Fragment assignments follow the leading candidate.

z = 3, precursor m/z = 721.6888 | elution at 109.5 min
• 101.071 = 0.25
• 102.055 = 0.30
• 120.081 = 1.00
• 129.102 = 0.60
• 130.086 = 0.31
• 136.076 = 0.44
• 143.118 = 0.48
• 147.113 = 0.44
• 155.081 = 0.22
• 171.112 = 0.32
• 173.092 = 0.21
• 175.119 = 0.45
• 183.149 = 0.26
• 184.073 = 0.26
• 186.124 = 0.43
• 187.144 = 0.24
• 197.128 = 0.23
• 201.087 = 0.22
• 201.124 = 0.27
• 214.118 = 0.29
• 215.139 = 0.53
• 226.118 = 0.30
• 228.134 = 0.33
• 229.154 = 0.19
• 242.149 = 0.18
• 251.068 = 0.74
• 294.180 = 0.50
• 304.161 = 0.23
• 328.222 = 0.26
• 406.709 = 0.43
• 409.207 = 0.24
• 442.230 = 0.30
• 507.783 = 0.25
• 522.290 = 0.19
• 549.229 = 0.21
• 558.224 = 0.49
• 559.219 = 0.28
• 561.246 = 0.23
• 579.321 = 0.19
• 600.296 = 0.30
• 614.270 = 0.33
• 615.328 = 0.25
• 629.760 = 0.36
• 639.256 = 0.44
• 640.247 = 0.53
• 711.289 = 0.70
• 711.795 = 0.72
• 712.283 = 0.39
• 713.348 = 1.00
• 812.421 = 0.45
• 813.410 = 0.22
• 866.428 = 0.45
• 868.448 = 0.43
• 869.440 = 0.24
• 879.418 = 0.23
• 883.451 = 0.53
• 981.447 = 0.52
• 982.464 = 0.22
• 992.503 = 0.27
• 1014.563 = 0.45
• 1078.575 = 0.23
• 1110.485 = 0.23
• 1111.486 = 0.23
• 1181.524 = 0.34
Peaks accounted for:
| m/z | ion |
|---|---|
| 147.113 | y(1) +K |
| 294.180 | y(2) +F |
| 409.207 | y(3) +D |
| 522.290 | y(4) +L |
| 866.428 | y(8) |
| 981.447 | y(9) +D |
| 1110.485 | y(10) +E |
| 1181.524 | y(11) +A |
| 614.270 | b(6) |
| 713.348 | b(7) +V |
| 812.421 | b(8) +V |
| 406.709 | b(8)++ |
| 883.451 | b(9) +A |
| 442.230 | b(9)++ |
| 129.102 | y(1)-H2O |
| 130.086 | y(1)-NH3 |
| 242.149 | internal-AVA |
| 102.055 | imm E |
| 120.081 | imm F |
| 1111.486 | y(10) M+1 |
Peptide: [Acetyl]-AGKDEAVVAVAEDGGTELDFK
Confidence: very high, 99%
Other candidates: none
Modifications: acetylation on the N-terminus; Formula: C93H147N23O36; Precursor mass error: +3.1 ppm; Intensity explained: 37%; Cleavages seen: 12 of 20; Observed mass: 2162.045 Da; Order not fixed by the main ion series: A1-A6, G14-E17

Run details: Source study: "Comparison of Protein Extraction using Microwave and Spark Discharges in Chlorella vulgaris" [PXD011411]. Sample organism: Chlorella vulgaris. Recorded for this sample: material: whole cells; treatment: spark discharge; extract: pellet; time: directly processed. The protease used was trypsin. Instrument and fragmentation method: Q Exactive, HCD.